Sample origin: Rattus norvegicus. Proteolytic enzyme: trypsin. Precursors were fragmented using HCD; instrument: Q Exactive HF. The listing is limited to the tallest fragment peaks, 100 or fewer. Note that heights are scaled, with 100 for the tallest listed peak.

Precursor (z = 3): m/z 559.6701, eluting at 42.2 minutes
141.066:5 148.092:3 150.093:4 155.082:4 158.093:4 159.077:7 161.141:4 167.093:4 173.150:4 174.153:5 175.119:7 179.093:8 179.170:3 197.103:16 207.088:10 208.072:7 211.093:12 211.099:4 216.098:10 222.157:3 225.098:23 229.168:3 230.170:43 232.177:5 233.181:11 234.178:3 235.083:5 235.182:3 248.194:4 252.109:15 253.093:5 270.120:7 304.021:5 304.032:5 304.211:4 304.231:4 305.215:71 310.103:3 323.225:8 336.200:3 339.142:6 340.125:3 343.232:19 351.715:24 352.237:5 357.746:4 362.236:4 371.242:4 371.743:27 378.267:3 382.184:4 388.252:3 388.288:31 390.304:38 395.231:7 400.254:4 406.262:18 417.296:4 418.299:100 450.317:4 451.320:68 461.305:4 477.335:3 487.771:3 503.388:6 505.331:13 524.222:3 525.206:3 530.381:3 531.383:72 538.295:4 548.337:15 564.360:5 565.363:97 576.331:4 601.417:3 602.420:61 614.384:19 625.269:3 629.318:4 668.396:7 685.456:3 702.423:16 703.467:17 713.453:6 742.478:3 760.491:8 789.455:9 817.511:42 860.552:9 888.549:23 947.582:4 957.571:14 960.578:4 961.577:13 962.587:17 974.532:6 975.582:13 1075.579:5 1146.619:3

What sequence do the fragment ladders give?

The neutral mass is 1675.988 Da for the 3+ precursor at m/z 559.6701.

The y series goes from the C-terminus, and its starting value is water plus a proton (19.018):
y1 451.320: +432.302 = K(+304.21)
y2 565.363: +114.043 = N
y3 702.423: +137.060 = H
y4 789.455: +87.032 = S
y? 974.532: +185.077 = a gap that may be A + N, or G + Q (this step gives no order)
y? 1075.579: +101.047 = T
y? 1146.619: +71.040 = A
Spacing between the final y ion and MH+: 530.38 = perhaps L/I + L/I, after taking off the terminal +304.21

From the N-terminus, the b series, with one proton (1.007) as its origin:
b1 418.299: +417.292 = L/I with the terminal +304.21
b2 531.383: +113.084 = L/I
b3 602.420: +71.037 = A
b4 703.467: +101.047 = T
b5 760.491: +57.024 = G
b6 817.511: +57.020 = G
b7 888.549: +71.038 = A
b8 975.582: +87.033 = S
From the last b ion to the whole peptide (MH+ - H2O): 683.40 = a stretch that the mass alone does not identify

[+304.2071]-ILATGGASHNK[+304.2071], calculated mass 1675.987 Da, is the peptide that was matched. These steps cannot tell L from I.

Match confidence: 99%
Peak assignments: 418.299 is b1 | 565.363 is y2 | 531.383 is b2 | 305.215 is whole tag | 451.320 is y1 | 602.420 is b3 | 817.511 is b6 | 390.304 is a1 | 351.715 is y3++ | 888.549 is b7 | 225.098 is int(SH) | 703.467 is b4 | 197.103 is int(SH-CO) | 702.423 is y3 | 252.109 is int(HN) | 548.337 is y2-NH3 | 957.571 is b8-H2O | 975.582 is b8 | 207.088 is int(SH-H2O) | 216.098 is int(TGG) | 789.455 is y4 | 860.552 is a7 | 760.491 is b5 | 395.231 is y4++ | 159.077 is int(TG) | 503.388 is a2 | 974.532 is y7 | 339.142 is int(SHN) | 1075.579 is y8 | 141.066 is int(TG-H2O) | 947.582 is a8 | 538.295 is y8++ | 685.456 is b4-H2O | 742.478 is b5-H2O | 487.771 is y7++ | 1146.619 is y9